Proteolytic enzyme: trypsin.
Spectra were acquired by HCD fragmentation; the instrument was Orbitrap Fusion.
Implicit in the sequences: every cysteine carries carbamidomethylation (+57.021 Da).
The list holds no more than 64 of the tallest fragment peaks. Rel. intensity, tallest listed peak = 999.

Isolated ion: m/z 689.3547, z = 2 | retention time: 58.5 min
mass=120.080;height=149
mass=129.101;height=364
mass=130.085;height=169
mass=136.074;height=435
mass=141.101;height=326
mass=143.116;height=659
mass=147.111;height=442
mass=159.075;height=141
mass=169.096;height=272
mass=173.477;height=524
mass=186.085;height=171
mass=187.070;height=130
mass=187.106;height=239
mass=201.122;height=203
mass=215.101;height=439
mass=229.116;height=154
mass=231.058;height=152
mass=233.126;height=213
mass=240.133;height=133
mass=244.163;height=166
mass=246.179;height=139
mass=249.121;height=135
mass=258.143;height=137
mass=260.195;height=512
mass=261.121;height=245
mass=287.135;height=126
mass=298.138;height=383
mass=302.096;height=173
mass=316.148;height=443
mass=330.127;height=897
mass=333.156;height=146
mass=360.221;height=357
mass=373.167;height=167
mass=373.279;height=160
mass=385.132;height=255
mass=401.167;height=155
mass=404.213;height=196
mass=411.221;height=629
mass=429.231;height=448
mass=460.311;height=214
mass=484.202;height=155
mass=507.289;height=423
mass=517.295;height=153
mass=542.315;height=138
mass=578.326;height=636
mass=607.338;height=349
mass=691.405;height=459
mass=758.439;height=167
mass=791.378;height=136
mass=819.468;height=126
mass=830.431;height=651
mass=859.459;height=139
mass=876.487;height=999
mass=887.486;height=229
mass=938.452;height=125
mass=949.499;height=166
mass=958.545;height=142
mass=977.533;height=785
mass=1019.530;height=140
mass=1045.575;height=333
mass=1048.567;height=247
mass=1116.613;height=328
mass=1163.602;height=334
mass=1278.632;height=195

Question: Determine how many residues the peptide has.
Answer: 13 residues in total.

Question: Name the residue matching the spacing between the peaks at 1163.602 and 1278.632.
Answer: For a gap of 115.030, the match is aspartate (D), with residue mass 115.027.

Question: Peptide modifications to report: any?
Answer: Negative.

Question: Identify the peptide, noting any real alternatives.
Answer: VDDATGQIAFNVK - confident, 99%

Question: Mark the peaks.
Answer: y1 147.11 | y2 246.18 | y3 360.22 | y4 507.29 | y5 578.33 | y6 691.41 | y7 819.47 | y8 876.49 | y9 977.53 | y10 1048.57 | y11 1163.60 | y12 1278.63 | b2 215.10 | b3 330.13 | b4 401.17 | y1-18 129.10 | y1-17 130.09 | y8-17 859.46 | b5-18 484.20 | a2 187.11 | a4 373.17 | TGQ internal 287.14 | DDA internal 302.10 | immonium F 120.08